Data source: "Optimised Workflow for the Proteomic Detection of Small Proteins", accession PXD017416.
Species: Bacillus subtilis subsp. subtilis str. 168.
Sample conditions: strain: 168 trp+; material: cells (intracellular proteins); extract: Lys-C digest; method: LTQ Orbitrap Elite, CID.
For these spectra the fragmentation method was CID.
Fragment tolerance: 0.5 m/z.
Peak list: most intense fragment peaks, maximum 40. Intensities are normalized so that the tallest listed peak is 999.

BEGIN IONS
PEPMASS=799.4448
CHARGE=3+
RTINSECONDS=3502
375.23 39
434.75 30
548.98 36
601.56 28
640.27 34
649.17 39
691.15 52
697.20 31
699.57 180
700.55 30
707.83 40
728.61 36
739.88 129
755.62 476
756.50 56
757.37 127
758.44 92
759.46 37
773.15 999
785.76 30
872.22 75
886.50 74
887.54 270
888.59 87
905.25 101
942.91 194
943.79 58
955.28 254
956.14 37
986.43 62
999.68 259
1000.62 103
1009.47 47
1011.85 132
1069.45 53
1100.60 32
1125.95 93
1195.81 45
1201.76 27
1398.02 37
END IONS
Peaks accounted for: 755.62 is b14++ | 887.54 is y8+ | 999.68 is b9+ | 955.28 is b18++ | 699.57 is y13++ | 1011.85 is b19++ | 1000.62 is b9+ isotope | 905.25 is b17++ | 1125.95 is b21++ | 888.59 is y8+ isotope | 886.50 is b8+ | 986.43 is y9+ | 1069.45 is b20++ | 1195.81 is b11+ | 649.17 is b12++ | 375.23 is y3+ | 728.61 is b6+ | 548.98 is b10++ | 1100.60 is y10+ | 601.56 is y11++ | 1201.76 is y11+
Call: [Delta:H(2)C(2)]-RGVEFLTGLPVTNVEGNVIDLK
Assignment confidence: 75%
Other candidates: something else (25%)
Measured neutral mass: 2395.313 Da